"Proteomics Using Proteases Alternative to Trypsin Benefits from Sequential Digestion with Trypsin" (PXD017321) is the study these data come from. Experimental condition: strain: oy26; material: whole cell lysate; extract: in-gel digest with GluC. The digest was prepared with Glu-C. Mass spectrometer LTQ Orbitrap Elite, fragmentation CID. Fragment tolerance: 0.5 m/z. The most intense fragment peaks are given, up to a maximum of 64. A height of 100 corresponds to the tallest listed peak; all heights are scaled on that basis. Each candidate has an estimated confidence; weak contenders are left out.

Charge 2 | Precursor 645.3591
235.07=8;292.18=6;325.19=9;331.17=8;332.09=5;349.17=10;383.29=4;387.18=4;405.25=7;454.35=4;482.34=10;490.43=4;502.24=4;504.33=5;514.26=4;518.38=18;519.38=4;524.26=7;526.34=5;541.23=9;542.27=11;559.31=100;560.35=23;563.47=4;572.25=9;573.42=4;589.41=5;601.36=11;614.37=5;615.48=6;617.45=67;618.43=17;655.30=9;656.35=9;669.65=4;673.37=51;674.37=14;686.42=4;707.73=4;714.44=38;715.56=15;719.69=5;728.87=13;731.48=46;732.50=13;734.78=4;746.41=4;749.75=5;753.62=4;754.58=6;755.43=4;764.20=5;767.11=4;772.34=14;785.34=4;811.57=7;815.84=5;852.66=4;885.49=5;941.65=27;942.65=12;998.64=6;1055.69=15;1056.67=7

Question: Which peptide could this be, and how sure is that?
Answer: {"YKIIVNPINSE": "99%"}

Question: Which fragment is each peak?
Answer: 235.07 [y2], 349.17 [y3], 559.31 [y5], 673.37 [y6], 772.34 [y7], 885.49 [y8], 998.64 [y9], 292.18 [b2], 405.25 [b3], 518.38 [b4], 617.45 [b5], 731.48 [b6], 941.65 [b8], 1055.69 [b9], 331.17 [y3-18], 541.23 [y5-18], 542.27 [y5-17], 655.30 [y6-18], 387.18 [b3-18], 714.44 [b6-17], 811.57 [b7-17], 490.43 [a4], 589.41 [a5], 519.38 [b4 isotope], 560.35 [y5 isotope], 618.43 [b5 isotope], 674.37 [y6 isotope], 715.56 [b6-17 isotope], 732.50 [b6 isotope], 942.65 [b8 isotope], 1056.67 [b9 isotope]

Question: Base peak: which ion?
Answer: Ion: y5. m/z: 559.31. Corresponds to the last 5 residues (PINSE), charge 1+.